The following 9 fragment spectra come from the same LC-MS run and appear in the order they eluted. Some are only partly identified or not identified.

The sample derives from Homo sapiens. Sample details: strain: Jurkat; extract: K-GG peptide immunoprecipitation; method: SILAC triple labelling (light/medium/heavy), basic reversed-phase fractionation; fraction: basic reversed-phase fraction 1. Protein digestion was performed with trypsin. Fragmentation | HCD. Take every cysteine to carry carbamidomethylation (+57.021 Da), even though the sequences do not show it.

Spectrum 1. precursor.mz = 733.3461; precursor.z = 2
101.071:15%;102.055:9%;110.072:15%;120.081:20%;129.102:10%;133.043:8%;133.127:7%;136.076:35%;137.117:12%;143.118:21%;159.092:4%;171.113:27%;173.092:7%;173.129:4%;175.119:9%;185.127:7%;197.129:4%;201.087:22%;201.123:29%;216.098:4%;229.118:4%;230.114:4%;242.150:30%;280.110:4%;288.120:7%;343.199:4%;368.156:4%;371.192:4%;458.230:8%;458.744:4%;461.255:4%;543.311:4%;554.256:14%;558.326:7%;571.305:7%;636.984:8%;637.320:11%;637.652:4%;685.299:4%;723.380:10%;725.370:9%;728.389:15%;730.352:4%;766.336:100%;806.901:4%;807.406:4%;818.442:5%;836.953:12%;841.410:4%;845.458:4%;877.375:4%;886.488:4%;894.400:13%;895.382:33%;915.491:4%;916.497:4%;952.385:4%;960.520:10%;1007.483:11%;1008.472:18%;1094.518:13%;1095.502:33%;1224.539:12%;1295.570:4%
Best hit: GLAESLQ(deam)PDYSER
Confidence: 0.99
Backbone bonds with an ion: 8 of 12; Protein's organism: Homo sapiens
Annotated peaks: 175.119 y1, 554.256 y4, 766.336 y6, 895.382 y7, 1008.472 y8, 1095.502 y9, 1224.539 y10, 1295.570 y11, 171.113 b2, 242.150 b3, 371.192 b4, 458.230 b5, 571.305 b6, 877.375 y7-H2O, 143.118 a2, 343.199 a4, 543.311 a6, 173.092 int AE-CO, 173.129 int SL-CO, 185.127 int LA, 201.087 int AE, 201.123 int SL, 288.120 int AES, 102.055 imm. E, 136.076 imm. Y

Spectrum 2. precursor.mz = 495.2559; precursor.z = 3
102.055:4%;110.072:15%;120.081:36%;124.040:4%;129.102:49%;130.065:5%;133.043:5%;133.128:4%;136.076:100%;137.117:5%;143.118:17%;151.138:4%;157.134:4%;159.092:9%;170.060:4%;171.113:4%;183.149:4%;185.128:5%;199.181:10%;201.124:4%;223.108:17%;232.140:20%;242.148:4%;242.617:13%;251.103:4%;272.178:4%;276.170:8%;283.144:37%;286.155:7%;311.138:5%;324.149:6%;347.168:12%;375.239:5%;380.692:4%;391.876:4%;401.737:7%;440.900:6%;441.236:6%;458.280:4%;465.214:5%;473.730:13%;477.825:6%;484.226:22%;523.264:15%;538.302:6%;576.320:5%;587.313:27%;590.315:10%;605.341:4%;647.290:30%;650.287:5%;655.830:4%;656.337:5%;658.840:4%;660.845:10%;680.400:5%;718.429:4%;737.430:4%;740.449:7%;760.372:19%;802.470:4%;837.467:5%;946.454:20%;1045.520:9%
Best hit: YFKVWLYHDGR
Confidence: 0.99
Backbone bonds with an ion: 9 of 10; Protein's organism: Homo sapiens
Annotated peaks: 232.140 y2, 347.168 y3, 484.226 y4, 242.617 y4^2+, 647.290 y5, 324.149 y5^2+, 760.372 y6, 380.692 y6^2+, 946.454 y7, 473.730 y7^2+, 1045.520 y8, 523.264 y8^2+, 587.313 y9^2+, 391.876 y9^3+, 660.845 y10^2+, 440.900 y10^3+, 311.138 b2, 538.302 b4, 837.467 b6, 465.214 y7-NH3^2+, 283.144 a2, 276.170 int FK, 286.155 int VW, 375.239 int FKV, 110.072 imm. H, 120.081 imm. F, 136.076 imm. Y, 159.092 imm. W, 441.236 y10^3+ isotope

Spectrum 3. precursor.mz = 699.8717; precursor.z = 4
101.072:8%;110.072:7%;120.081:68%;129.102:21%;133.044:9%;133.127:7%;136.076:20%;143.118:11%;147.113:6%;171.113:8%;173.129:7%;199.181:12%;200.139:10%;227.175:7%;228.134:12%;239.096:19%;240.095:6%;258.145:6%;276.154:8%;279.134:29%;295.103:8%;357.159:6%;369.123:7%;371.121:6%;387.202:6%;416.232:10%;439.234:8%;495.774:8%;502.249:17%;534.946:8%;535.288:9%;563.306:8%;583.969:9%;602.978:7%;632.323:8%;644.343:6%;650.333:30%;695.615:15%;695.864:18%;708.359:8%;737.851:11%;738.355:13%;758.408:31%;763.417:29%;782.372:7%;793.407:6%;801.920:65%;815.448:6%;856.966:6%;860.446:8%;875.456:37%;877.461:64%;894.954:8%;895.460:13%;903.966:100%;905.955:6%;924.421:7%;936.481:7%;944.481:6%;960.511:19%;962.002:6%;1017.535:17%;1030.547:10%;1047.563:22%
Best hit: KGMVFSINLGFSDLTNKEGKKPEEK
Confidence: 0.99
Backbone bonds with an ion: 14 of 24; Protein's organism: Homo sapiens
Annotated peaks: 147.113 y1, 276.154 y2, 502.249 y4, 815.448 y7, 644.343 y11^2+, 758.408 y13^2+, 801.920 y14^2+, 534.946 y14^3+, 875.456 y15^2+, 583.969 y15^3+, 903.966 y16^2+, 602.978 y16^3+, 960.511 y17^2+, 1017.535 y18^2+, 416.232 b4, 563.306 b5, 650.333 b6, 763.417 b7, 877.461 b8, 439.234 b8^2+, 495.774 b9^2+, 1047.563 b10, 129.102 y1-H2O, 258.145 y2-H2O, 793.407 y14-NH3^2+, 894.954 y16-H2O^2+, 895.460 y16-NH3^2+, 632.323 b6-H2O, 860.446 b8-NH3, 1030.547 b10-NH3, 695.615 parent-NH3^4+, 143.118 int LG-CO, 171.113 int LG, 200.139 int IN-CO, 228.134 int IN, 120.081 imm. F, 695.864 parent-NH3^4+ isotope

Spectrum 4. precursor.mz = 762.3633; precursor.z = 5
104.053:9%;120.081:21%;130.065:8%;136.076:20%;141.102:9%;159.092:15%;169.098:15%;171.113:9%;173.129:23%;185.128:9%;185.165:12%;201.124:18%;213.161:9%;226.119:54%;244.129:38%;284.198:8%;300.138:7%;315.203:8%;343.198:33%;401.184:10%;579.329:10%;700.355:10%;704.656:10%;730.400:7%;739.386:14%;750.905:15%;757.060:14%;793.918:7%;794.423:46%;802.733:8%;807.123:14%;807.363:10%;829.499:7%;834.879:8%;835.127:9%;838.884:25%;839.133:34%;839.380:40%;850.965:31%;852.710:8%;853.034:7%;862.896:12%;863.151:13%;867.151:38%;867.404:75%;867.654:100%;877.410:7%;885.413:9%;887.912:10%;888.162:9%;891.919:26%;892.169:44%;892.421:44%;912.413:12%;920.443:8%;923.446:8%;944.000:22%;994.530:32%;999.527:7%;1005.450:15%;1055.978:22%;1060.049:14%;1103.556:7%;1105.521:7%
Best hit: (carb)-SLVLQRPQTWADCVTWACHHWHTQYSNNIR
Confidence: 0.60
Annotated peaks: 912.413 y14^2+, 1005.450 y15^2+, 1055.978 y16^2+, 1105.521 y17^2+, 852.710 y20^3+, 244.129 b2, 343.198 b3, 877.410 y7-NH3, 226.119 b2-H2O, 315.203 a3, 136.076 imm. Y, 159.092 imm. W

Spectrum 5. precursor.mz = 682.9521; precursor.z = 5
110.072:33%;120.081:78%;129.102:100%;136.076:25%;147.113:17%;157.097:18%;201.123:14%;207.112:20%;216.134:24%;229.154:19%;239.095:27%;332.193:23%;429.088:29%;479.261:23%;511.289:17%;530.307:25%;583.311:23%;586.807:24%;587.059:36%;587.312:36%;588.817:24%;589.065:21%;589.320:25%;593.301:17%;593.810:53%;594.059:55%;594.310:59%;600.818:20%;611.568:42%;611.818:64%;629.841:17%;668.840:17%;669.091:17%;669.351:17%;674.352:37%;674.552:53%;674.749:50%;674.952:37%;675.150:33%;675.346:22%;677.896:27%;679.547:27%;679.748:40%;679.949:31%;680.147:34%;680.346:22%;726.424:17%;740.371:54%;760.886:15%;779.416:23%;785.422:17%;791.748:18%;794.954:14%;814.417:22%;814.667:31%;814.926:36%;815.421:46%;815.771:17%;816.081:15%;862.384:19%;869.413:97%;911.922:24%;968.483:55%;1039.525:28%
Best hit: (carb)-ISKEVLAGRPLFPHVLCHNCAVEFNFGQK
Confidence: 0.90
Backbone bonds with an ion: 13 of 28; Protein's organism: Homo sapiens
Annotated peaks: 147.113 y1, 332.193 y3, 479.261 y4, 593.301 y5, 740.371 y6, 869.413 y7, 968.483 y8, 1039.525 y9, 862.384 y14^2+, 911.922 y15^2+, 157.097 b1, 677.896 b12^2+, 726.424 b13^2+, 794.954 b14^2+, 530.307 b14^3+, 583.311 b5-NH3, 129.102 a1, 216.134 a2, 679.547 parent-NH3^5+, 110.072 imm. H, 120.081 imm. F, 679.748 parent-NH3^5+ isotope, 679.949 parent-NH3^5+ 2nd isotope, 680.147 parent-NH3^5+ 3rd isotope

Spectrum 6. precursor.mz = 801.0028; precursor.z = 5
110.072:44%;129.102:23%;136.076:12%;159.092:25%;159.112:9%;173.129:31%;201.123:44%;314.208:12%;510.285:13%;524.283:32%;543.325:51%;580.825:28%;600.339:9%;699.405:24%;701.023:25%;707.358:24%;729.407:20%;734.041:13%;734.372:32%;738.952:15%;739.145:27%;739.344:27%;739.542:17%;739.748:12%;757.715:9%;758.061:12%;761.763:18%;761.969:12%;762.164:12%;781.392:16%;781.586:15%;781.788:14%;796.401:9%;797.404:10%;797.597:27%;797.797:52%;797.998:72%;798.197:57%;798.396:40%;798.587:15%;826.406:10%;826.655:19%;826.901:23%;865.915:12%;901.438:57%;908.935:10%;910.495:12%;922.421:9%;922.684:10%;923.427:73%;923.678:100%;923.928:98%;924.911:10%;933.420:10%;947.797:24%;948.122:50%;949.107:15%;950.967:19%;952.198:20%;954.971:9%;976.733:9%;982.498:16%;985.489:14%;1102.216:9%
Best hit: VSGKDLVPNHLSYYLYNHVAMWPEQSDKWPTAVR
Confidence: 0.90
Backbone bonds with an ion: 12 of 33; Protein's organism: Homo sapiens
Annotated peaks: 543.325 y5, 729.407 y6, 707.358 y12^2+, 865.915 y14^2+, 901.438 y15^2+, 950.967 y16^2+, 947.797 y23^3+, 985.489 y24^3+, 600.339 b6, 699.405 b7, 910.495 b9, 524.283 b10^2+, 580.825 b11^2+, 982.498 b17^2+, 701.023 b18^3+, 734.041 b19^3+, 757.715 b20^3+, 159.112 a2, 797.404 parent-H2O^5+, 797.597 parent-NH3^5+, 110.072 imm. H, 136.076 imm. Y, 159.092 imm. W, 734.372 b19^3+ isotope, 797.797 parent-NH3^5+ isotope, 797.998 parent-NH3^5+ 2nd isotope, 798.197 parent-NH3^5+ 3rd isotope

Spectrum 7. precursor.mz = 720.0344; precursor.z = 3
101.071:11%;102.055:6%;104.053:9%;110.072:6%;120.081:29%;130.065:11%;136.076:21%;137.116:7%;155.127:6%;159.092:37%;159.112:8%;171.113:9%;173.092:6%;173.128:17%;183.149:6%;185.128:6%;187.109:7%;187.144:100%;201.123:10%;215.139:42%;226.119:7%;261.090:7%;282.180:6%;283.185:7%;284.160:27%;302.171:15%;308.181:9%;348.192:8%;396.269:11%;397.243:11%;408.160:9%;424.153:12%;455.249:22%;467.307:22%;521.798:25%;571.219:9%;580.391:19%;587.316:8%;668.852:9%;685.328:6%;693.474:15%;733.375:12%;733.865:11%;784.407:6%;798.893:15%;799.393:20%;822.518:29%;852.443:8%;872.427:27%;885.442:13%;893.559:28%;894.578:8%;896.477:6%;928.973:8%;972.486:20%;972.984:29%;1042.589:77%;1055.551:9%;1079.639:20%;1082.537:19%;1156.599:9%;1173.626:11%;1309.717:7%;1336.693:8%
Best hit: TLSIFMEYMPGGSIKDQLK
Confidence: 0.90
Backbone bonds with an ion: 8 of 18; Protein's organism: Homo sapiens
Annotated peaks: 1042.589 y10, 521.798 y10^2+, 1173.626 y11, 587.316 y11^2+, 1336.693 y12, 668.852 y12^2+, 733.375 y13^2+, 798.893 y14^2+, 872.427 y15^2+, 928.973 y16^2+, 972.486 y17^2+, 215.139 b2, 302.171 b3, 1156.599 y11-NH3, 284.160 b3-H2O, 397.243 b4-H2O, 187.144 a2, 173.128 int LS-CO, 201.123 int LS, 261.090 int ME, 348.192 int SIF, 408.160 int FME, 424.153 int MEY, 571.219 int FMEY, 101.071 imm. Q, 102.055 imm. E, 104.053 imm. M, 120.081 imm. F, 136.076 imm. Y, 799.393 y14^2+ isotope, 972.984 y17^2+ isotope

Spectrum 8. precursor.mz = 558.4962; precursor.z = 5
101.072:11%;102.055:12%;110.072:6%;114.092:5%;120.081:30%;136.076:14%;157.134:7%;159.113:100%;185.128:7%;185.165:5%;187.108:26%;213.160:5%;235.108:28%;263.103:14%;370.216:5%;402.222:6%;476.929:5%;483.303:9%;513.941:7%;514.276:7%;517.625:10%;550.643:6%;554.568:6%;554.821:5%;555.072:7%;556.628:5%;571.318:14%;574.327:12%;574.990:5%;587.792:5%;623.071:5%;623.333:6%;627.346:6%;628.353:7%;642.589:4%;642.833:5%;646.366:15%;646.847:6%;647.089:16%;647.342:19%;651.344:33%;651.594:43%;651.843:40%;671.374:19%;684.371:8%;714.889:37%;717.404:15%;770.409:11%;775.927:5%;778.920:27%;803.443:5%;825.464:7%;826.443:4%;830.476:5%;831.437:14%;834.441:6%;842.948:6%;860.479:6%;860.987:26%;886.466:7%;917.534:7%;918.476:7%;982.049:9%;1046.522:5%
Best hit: SVLDRLEGFSQQSSIHNVLEAFRR
Confidence: 0.90
Backbone bonds with an ion: 7 of 23; Protein's organism: Homo sapiens
Annotated peaks: 671.374 y11^2+, 714.889 y12^2+, 476.929 y12^3+, 778.920 y13^2+, 842.948 y14^2+, 886.466 y15^2+, 187.108 b2, 571.318 b5, 770.409 y13-NH3^2+, 834.441 y14-NH3^2+, 159.113 a2, 101.072 imm. Q, 102.055 imm. E, 110.072 imm. H, 120.081 imm. F

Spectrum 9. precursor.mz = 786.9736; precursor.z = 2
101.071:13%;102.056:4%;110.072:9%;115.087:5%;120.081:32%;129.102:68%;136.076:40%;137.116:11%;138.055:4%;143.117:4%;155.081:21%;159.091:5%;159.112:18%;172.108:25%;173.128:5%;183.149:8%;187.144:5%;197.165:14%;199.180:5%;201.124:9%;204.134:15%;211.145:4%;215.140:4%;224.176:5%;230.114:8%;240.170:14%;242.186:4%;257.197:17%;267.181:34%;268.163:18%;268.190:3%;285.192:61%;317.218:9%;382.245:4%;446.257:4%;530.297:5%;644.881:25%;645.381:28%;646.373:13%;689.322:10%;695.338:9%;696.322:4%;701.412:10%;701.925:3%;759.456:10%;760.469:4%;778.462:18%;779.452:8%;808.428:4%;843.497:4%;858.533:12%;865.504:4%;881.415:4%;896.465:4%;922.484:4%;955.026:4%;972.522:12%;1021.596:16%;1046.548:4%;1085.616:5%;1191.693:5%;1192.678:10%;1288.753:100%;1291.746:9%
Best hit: (carb)-KIPGIYVLSLEIGK
Confidence: 0.98
Backbone bonds with an ion: 10 of 13; Protein's organism: Homo sapiens
Annotated peaks: 204.134 y2, 317.218 y3, 446.257 y4, 646.373 y6, 759.456 y7, 858.533 y8, 1021.596 y9, 1191.693 y11, 1288.753 y12, 644.881 y12^2+, 701.412 y13^2+, 172.108 b1, 285.192 b2, 382.245 b3, 129.102 y1-H2O, 267.181 b2-H2O, 268.163 b2-NH3, 257.197 a2, 778.462 parent-NH3^2+, 155.081 int PG, 173.128 int LS-CO, 183.149 int IP-CO, 201.124 int LS, 211.145 int IP, 530.297 int PGIYV, 102.056 imm. E, 136.076 imm. Y, 645.381 y12^2+ isotope